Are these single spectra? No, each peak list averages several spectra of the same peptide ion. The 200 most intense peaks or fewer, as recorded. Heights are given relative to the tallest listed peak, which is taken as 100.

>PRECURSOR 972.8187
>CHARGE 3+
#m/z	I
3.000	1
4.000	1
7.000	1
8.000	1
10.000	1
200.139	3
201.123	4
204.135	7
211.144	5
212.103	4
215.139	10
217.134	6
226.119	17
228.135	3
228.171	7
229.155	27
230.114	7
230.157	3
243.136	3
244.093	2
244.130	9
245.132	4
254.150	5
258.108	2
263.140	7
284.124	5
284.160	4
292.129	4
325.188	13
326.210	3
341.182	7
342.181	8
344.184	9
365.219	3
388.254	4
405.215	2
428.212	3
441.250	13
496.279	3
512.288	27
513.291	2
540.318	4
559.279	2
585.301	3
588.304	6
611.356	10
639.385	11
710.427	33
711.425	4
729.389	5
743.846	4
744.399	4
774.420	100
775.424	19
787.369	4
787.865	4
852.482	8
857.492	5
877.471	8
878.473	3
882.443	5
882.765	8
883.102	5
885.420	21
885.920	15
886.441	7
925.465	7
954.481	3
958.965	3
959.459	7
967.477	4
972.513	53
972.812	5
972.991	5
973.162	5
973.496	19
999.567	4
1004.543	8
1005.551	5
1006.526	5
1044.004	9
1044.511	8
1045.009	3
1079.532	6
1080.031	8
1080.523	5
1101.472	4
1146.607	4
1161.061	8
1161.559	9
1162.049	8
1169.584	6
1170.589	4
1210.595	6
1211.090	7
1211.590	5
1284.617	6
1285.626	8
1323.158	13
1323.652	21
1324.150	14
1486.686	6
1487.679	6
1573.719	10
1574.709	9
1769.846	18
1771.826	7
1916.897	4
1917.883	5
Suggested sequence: VK[Carboxy]PQVYAGLFPVSSDDYEAFRDALGK
Estimated probability: 0.99
Modified residues: carboxylation on K2 | Calculated mass: 2915.4341 Da | Taxon: Escherichia coli | Order taken from the database: V1-K2, P3-Q4, G8-L9, P11-V12, S14-D15, A19-D22, A23-L24, G25-K26
Peaks accounted for: 1323.65 y24(2+)+i, 885.42 y16(2+), 1769.85 y16, 885.92 y16(2+)+i, 1324.15 y24(2+)+2i, 1323.16 y24(2+), 325.19 int(PQV), 1573.72 y14, 1574.71 y14+i, 1161.56 y21(2+)+i, 1044.00 y19(2+), 1080.03 y20(2+)+i, 1285.63 y11+i, 882.77 y24(3+)+i, 877.47 y8, 1044.51 y19(2+)+i, 1161.06 y21(2+), 1162.05 y21(2+)+2i, 1211.09 y22(2+)+i, 204.14 y2, 1284.62 y11, 1079.53 y20(2+), 1210.60 y22(2+), 1169.58 y10, 1486.69 y13, 1487.68 y13+i, 1006.53 y9, 972.81 precursor(3+), 1211.59 y22(2+)+2i, 254.15 b2-H2O, 883.10 y24(3+)+2i, 1080.52 y20(2+)+2i, 882.44 y24(3+), 973.16 precursor(3+)+i, 1917.88 y17+i, 1170.59 y10+i, 787.87 y14(2+)+i, 292.13 int(YAG), 743.85 y13(2+), 787.37 y14(2+), 1916.90 y17, 388.25 y4, 284.16 int(PVS), 585.30 y10(2+), 1045.01 y19(2+)+2i, 958.97 y17(2+), 878.47 y8+i, 243.14 y5-H2O(2+), 405.22 int(YAGL)

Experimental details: The sample was obtained from Escherichia coli. The data were collected using HCD fragmentation.